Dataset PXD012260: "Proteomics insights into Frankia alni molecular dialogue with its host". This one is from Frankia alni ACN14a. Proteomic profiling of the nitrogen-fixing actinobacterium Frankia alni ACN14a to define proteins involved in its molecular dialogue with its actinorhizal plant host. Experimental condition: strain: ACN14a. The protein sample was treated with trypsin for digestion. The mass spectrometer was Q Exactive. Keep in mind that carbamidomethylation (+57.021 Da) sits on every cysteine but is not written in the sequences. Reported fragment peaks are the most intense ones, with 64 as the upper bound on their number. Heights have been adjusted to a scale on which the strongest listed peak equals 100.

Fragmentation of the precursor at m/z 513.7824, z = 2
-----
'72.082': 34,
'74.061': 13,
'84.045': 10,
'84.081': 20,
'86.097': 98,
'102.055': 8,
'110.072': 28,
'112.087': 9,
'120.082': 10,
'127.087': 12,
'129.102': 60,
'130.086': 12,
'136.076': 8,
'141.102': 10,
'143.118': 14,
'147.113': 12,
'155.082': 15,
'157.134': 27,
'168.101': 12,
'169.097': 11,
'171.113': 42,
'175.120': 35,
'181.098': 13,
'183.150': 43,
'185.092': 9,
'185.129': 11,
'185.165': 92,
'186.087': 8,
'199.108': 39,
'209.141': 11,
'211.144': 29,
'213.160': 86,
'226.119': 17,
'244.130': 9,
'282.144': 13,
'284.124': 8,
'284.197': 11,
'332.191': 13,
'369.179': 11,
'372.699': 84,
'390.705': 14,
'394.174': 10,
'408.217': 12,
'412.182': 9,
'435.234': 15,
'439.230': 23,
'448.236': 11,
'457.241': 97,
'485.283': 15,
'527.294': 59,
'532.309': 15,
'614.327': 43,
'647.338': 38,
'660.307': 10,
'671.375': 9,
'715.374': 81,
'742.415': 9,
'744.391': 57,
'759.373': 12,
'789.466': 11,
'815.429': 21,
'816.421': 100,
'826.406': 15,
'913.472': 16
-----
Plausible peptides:
#1 LPTTSPTGPR: almost certain
Elemental formula: C44H75N13O15 | Precursor mass error: -0.3 ppm | Cleavages seen: 6 of 9 | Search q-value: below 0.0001 | Protein match: Oxidoreductase (FRAAL5403, Q0RES0) | Organism: Frankia alni | Observed mass: 1025.550 Da | Stretches of unproven order: P6-P9
Peak assignments: 816.421: y(8), 86.097: Imm-L/I, 457.241: y(9)^2+, 715.374: y(7), 527.294: y(5), 183.150: a(2), 614.327: y(6), 175.120: y(1), 211.144: b(2), 913.472: y(9), 74.061: Imm-T, 448.236: y(9)-H2O^2+, 284.197: a(3), 112.087: Imm-R-NH3